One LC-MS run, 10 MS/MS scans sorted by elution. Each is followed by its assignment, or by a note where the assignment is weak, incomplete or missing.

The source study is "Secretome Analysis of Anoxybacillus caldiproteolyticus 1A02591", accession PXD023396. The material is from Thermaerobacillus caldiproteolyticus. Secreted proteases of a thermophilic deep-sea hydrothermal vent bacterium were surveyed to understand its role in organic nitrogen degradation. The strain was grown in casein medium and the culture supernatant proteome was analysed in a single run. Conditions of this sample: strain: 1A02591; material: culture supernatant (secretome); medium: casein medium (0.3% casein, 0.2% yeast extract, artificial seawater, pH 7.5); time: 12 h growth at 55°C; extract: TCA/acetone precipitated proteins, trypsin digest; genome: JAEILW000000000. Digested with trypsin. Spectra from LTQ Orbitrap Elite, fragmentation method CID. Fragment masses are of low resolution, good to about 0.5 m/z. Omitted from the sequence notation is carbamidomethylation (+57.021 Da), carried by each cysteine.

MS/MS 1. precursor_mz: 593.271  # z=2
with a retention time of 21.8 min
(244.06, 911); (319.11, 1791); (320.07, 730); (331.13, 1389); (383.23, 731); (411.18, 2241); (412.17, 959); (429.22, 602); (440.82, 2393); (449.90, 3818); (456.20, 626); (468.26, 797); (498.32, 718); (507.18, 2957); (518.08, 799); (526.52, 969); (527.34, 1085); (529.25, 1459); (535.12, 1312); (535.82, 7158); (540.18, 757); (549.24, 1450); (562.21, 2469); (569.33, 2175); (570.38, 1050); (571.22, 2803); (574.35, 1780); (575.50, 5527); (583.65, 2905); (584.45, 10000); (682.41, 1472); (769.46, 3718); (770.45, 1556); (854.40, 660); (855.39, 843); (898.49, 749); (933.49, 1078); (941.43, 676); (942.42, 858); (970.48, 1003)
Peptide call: DGN[Deamidated]ESLTHSPK - secure, 98%
Share of listed intensity explained: 52%
Protein match: Xaa-Pro aminopeptidase (HNR31_000184, A0A7V9Z3L7)
Fragment matches: {"244.06": "y2", "331.13": "y3", "449.90": "y8++", "468.26": "y4", "498.32": "y9-H2O++", "507.18": "y9++", "535.82": "y10++", "569.33": "y5", "570.38": "y5 isotope", "584.45": "precursor-H2O++", "682.41": "y6", "769.46": "y7", "770.45": "y7 isotope", "855.39": "b8", "898.49": "y8", "942.42": "b9"}

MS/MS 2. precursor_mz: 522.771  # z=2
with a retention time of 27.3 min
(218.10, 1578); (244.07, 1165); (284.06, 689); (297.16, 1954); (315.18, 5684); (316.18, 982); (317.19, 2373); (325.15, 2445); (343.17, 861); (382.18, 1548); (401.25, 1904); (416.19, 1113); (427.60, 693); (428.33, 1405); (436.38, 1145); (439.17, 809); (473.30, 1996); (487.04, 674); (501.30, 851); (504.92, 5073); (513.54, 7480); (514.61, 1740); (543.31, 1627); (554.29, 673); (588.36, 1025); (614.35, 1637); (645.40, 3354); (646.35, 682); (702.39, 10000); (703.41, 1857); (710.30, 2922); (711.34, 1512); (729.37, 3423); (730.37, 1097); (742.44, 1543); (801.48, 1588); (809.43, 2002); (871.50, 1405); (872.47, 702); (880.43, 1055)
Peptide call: ENVGGN[Deamidated]GVVAK - secure, 99%
Share of listed intensity explained: 66%
Protein match: Amidohydrolase (HNR31_001580, A0A7W0C050)
Fragment matches: {"218.10": "y2", "244.07": "b2", "315.18": "a3", "317.19": "y3", "325.15": "b3-H2O", "343.17": "b3", "382.18": "b4-H2O", "401.25": "y9++", "416.19": "y4", "439.17": "b5-H2O", "473.30": "y5", "513.54": "precursor-H2O++", "554.29": "b6-H2O", "588.36": "y6", "645.40": "y7", "646.35": "y7 isotope", "702.39": "y8", "703.41": "y8 isotope", "710.30": "b8-H2O", "801.48": "y9", "809.43": "b9-H2O", "880.43": "b10-H2O"}

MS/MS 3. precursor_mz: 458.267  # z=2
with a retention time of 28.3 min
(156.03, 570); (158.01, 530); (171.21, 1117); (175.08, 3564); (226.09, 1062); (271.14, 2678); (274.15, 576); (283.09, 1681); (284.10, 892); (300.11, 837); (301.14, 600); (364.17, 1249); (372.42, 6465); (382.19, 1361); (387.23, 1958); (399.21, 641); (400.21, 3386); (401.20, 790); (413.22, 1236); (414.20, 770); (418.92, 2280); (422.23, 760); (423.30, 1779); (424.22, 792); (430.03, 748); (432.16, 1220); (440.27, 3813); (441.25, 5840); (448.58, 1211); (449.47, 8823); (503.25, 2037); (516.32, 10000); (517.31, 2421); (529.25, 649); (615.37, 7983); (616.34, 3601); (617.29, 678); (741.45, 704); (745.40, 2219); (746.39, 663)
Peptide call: GN[Deamidated]KVEIVR - secure, 98%
Share of listed intensity explained: 62%
Protein match: Dihydrolipoyl dehydrogenase (HNR31_000918, A0A7W0BXL3)
Fragment matches: {"156.03": "b2-NH3", "158.01": "y1-NH3", "175.08": "y1", "274.15": "y2", "283.09": "b3-H2O", "301.14": "b3", "372.42": "y6++", "382.19": "b4-H2O", "387.23": "y3", "400.21": "b4", "401.20": "b4 isotope", "449.47": "precursor-H2O++", "516.32": "y4", "517.31": "y4 isotope", "529.25": "b5", "615.37": "y5", "616.34": "y5 isotope", "741.45": "b7"}

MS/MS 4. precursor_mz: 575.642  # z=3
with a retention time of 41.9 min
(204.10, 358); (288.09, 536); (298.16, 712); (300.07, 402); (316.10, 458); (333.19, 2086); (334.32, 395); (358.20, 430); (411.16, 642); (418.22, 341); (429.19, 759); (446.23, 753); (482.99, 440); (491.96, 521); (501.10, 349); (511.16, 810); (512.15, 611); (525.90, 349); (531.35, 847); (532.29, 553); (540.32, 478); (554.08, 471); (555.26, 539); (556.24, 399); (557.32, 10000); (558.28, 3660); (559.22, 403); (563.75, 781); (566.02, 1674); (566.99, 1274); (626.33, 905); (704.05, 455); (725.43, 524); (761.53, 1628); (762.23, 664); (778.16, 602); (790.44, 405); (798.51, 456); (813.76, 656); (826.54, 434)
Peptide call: VAMRPGSVTTVAHVN[Deamidated]GK - secure, 98%
Share of listed intensity explained: 38%
Protein match: Molybdopterin molybdenumtransferase (HNR31_001673, A0A7V9Z6C2)
Fragment matches: {"204.10": "y2", "418.22": "y4", "557.32": "y11++", "626.33": "y6", "725.43": "y7", "761.53": "b15++", "798.51": "b8", "826.54": "y8"}

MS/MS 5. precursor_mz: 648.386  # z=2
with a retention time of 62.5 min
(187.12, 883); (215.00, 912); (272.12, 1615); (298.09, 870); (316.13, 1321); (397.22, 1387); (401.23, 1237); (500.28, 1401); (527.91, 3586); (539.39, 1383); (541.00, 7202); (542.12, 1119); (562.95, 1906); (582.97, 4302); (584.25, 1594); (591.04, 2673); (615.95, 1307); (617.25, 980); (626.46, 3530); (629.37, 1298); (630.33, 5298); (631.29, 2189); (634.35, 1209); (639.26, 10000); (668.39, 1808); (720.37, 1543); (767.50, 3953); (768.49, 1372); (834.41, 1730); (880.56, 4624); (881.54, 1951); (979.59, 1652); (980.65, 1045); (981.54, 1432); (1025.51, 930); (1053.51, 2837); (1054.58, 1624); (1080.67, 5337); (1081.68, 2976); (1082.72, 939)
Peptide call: TITVLVETYKK as its M+1 isotope - secure, 99%
Share of listed intensity explained: 49%
Protein match: Small ribosomal subunit protein uS17 (rpsQ, A0A7V9Z9Y0)
Fragment matches: {"187.12": "a2", "316.13": "b3", "397.22": "b4-H2O", "539.39": "y4", "541.00": "y9++", "639.26": "precursor-H2O++", "668.39": "y5", "767.50": "y6", "768.49": "y6 isotope", "880.56": "y7", "881.54": "y7 isotope", "979.59": "y8", "980.65": "y8 isotope", "1080.67": "y9", "1081.68": "y9 isotope"}

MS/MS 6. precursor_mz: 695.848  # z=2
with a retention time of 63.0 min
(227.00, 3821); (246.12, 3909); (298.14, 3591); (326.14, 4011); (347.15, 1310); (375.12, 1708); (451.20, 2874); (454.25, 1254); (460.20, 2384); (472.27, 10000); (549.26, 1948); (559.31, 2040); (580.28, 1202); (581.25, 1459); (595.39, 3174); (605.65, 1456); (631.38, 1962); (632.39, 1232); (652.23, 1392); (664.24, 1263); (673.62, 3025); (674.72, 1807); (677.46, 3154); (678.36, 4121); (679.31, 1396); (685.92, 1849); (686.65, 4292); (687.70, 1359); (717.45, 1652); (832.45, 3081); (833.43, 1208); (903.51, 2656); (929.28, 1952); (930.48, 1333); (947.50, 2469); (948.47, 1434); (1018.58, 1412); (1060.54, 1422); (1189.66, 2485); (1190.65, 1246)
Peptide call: TVELDDGTVIDGR as its M+1 isotope - secure, 99%
Share of listed intensity explained: 30%
Protein match: Ribonuclease Z (rnz, A0A7W0BWF6)
Fragment matches: {"347.15": "y3", "460.20": "y4", "559.31": "y5", "595.39": "y11++", "686.65": "precursor-H2O++", "717.45": "y7", "832.45": "y8", "833.43": "y8 isotope", "947.50": "y9", "948.47": "y9 isotope", "1060.54": "y10", "1189.66": "y11", "1190.65": "y11 isotope"}

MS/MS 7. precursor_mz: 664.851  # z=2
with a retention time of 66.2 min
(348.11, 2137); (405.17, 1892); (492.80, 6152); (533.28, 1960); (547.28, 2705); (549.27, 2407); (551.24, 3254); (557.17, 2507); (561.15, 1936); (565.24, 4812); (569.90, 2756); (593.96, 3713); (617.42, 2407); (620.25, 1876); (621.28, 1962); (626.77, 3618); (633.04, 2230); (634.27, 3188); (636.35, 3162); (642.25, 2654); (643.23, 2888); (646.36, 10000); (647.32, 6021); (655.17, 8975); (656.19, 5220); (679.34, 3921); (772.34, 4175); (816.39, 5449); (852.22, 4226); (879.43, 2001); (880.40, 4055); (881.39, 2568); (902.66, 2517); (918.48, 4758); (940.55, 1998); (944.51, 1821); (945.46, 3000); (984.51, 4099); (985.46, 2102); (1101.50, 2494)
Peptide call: LIGVEPEGAPSMK as its M+1 isotope - uncertain, 60%
Fragment matches: {"348.11": "y3-NH3", "533.28": "y5", "551.24": "y11++", "655.17": "precursor-H2O++", "816.39": "y8", "945.46": "y9", "1101.50": "y11"}

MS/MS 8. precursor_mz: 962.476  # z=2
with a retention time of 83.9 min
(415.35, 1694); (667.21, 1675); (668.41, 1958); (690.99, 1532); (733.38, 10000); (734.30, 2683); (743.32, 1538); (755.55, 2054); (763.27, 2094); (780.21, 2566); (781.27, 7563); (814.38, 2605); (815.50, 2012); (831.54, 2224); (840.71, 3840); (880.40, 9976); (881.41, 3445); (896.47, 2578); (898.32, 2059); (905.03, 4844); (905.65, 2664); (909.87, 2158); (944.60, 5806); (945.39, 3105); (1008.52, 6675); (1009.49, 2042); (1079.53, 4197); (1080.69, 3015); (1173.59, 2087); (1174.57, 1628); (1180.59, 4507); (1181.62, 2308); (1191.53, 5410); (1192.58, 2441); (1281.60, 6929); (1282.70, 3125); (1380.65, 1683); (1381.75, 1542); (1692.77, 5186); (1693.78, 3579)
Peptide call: DEGIEVTTAKFPFAAN[Deamidated]GR - secure, 98%
Share of listed intensity explained: 71%
Protein match: Dihydrolipoyl dehydrogenase (HNR31_000918, A0A7W0BXL3)
Fragment matches: {"415.35": "b4", "690.99": "y13++", "733.38": "y7", "734.30": "y7 isotope", "755.55": "y14++", "831.54": "y16-H2O++", "840.71": "y16++", "880.40": "y8", "881.41": "y8 isotope", "898.32": "b9-H2O", "905.03": "y17++", "1008.52": "y9", "1009.49": "y9 isotope", "1079.53": "y10", "1080.69": "y10 isotope", "1173.59": "b11-H2O", "1180.59": "y11", "1181.62": "y11 isotope", "1191.53": "b11", "1192.58": "b11 isotope", "1281.60": "y12", "1282.70": "y12 isotope", "1380.65": "y13", "1381.75": "y13 isotope", "1692.77": "b16", "1693.78": "b16 isotope"}

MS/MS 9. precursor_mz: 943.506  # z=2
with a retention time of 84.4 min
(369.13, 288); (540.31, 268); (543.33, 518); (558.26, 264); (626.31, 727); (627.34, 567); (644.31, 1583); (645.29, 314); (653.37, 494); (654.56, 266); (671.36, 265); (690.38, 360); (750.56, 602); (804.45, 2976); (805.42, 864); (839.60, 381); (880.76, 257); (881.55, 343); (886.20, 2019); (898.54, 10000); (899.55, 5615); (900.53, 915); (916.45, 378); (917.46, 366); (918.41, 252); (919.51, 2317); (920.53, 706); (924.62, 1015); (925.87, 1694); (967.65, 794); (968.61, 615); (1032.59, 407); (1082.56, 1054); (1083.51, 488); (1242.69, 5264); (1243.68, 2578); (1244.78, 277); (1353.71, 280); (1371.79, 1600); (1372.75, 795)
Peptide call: DGTLKEPLLN[Deamidated]NFPSIAR - probable, 95%
Share of listed intensity explained: 53%
Protein match: Spore germination protein (HNR31_003768, A0A7V9ZAC4)
Fragment matches: {"369.13": "b4-H2O", "543.33": "y5", "626.31": "b6-H2O", "644.31": "b6", "645.29": "b6 isotope", "690.38": "y6", "750.56": "y13++", "804.45": "y7", "805.42": "y7 isotope", "886.20": "y16++", "919.51": "y8", "920.53": "y8 isotope", "967.65": "b9", "968.61": "b9 isotope", "1032.59": "y9", "1082.56": "b10", "1083.51": "b10 isotope", "1242.69": "y11", "1243.68": "y11 isotope", "1353.71": "y12-H2O", "1371.79": "y12", "1372.75": "y12 isotope"}

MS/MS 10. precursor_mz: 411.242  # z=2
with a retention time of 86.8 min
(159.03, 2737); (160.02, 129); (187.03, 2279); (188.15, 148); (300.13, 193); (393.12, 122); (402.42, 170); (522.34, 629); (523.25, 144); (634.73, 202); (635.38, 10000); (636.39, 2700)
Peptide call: SVLDFLK - favoured, 70%
Fragment matches: {"159.03": "a2", "187.03": "b2", "300.13": "b3", "522.34": "y4", "523.25": "y4 isotope", "635.38": "y5", "636.39": "y5 isotope"}